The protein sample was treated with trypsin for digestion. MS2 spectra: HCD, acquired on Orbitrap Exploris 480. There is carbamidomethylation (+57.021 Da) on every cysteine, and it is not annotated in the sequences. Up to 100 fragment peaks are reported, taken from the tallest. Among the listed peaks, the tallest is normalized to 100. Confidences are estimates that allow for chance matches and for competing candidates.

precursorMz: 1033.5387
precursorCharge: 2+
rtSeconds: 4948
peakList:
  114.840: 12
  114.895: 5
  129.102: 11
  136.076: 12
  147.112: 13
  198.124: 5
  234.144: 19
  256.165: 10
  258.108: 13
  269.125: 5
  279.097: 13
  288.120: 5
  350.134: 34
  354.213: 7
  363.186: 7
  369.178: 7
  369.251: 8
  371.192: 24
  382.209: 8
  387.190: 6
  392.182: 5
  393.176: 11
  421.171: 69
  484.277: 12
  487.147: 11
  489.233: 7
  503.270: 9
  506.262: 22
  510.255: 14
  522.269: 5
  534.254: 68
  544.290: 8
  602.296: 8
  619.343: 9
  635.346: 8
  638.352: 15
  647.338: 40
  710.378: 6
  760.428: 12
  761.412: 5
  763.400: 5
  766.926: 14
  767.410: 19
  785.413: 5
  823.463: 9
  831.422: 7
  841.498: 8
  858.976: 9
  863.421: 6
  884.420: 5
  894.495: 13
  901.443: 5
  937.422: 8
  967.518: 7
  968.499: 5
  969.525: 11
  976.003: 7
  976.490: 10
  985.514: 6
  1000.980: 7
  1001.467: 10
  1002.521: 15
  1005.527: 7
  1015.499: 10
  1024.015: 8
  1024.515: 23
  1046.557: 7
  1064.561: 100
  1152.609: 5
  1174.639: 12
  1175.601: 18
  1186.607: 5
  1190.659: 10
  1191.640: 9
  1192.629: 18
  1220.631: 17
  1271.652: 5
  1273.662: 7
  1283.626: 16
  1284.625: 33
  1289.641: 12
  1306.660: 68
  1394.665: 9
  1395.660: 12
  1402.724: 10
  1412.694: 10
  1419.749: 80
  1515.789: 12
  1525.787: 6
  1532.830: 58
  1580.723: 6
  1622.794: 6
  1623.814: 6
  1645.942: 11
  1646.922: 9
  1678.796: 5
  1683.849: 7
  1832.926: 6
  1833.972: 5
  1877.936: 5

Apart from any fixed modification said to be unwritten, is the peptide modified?
No reportable modification.

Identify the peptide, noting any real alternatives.
  YDAAIILNQPSLEKFESK, 90%

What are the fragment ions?
147.112 is y1; 234.144 is y2; 363.186 is y3; 510.255 is y4; 638.352 is y5; 967.518 is y8; 1064.561 is y9; 1192.629 is y10; 1306.660 is y11; 1419.749 is y12; 710.378 is y12^2+; 1532.830 is y13; 766.926 is y13^2+; 823.463 is y14^2+; 858.976 is y15^2+; 894.495 is y16^2+; 279.097 is b2; 350.134 is b3; 421.171 is b4; 534.254 is b5; 647.338 is b6; 760.428 is b7; 1002.521 is b9; 1186.607 is b11; 1832.926 is b16; 129.102 is y1-H2O; 1046.557 is y9-H2O; 1175.601 is y10-NH3; 1289.641 is y11-NH3; 1402.724 is y12-NH3; 1515.789 is y13-NH3; 393.176 is a4; 506.262 is a5; 619.343 is a6; 256.165 is internal AAI; 258.108 is internal DAA; 369.251 is internal AAII; 371.192 is internal DAAI; 136.076 is immonium Y